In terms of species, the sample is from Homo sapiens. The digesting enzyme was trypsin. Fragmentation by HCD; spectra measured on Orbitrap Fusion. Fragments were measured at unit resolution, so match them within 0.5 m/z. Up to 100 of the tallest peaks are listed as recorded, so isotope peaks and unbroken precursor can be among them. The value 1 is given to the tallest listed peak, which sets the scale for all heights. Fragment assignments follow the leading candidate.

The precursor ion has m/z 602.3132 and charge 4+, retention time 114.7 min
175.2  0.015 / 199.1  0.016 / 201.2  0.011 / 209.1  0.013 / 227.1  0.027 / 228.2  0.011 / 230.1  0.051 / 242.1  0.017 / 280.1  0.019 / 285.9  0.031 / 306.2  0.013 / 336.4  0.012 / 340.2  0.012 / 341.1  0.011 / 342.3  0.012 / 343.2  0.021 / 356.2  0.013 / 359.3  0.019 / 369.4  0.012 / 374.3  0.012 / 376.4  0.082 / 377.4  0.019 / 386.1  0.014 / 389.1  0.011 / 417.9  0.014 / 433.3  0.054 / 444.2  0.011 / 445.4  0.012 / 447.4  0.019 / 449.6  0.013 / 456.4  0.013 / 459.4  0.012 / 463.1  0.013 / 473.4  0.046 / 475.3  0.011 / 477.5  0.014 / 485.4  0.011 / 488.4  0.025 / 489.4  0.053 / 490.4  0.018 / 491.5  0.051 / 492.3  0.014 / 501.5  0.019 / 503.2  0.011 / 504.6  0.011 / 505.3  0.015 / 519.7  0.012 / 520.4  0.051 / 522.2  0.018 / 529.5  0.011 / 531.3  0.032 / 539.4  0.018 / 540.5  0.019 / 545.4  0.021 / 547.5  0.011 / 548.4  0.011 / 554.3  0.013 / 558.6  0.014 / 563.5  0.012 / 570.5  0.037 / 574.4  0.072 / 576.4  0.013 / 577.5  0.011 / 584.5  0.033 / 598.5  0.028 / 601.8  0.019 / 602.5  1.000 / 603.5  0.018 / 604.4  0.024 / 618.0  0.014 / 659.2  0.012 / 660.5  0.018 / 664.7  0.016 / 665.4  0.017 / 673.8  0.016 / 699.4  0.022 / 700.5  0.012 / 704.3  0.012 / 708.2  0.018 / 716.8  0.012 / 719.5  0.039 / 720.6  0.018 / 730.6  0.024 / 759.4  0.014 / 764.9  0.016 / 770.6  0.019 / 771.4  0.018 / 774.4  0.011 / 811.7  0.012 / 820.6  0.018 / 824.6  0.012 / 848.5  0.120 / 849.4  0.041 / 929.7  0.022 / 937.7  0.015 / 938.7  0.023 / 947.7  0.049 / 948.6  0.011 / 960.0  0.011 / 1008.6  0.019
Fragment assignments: [(376.4, "y1 +K[TMT6plex]"), (433.3, "y2 +G"), (570.5, "y3 +H"), (699.4, "y4 +E"), (770.6, "y5 +A"), (730.6, "y10(2+)"), (520.4, "y11(3+) +V"), (491.5, "b2 +[TMT6plex]-FN"), (604.4, "b3 +I"), (719.5, "b4 +D"), (848.5, "b5 +E"), (947.7, "b6 +V"), (359.3, "y1-17"), (473.4, "b2-18"), (576.4, "a3"), (492.3, "b2 M+1"), (700.5, "y4 M+1"), (720.6, "b4 M+1"), (849.4, "b5 M+1"), (948.6, "b6 M+1")]
Candidate sequences:
#1 [TMT6plex]-FNIDEVLQEW[Trp->Kynurenin]EAEHGK[TMT6plex], 0.85
#2 other, 0.15
Elemental formula: C102[13C]8H166N24[15N]2O34
Calculated monoisotopic mass: 2405.2269 Da
Cleavages seen: 10 of 15
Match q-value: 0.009
Protein match: REST corepressor 1 (RCOR1, Q9UKL0)
Location: 431-446
Precursor neutral mass: 2405.224 Da
Residues whose order the peaks leave open: F1-N2, L7-E11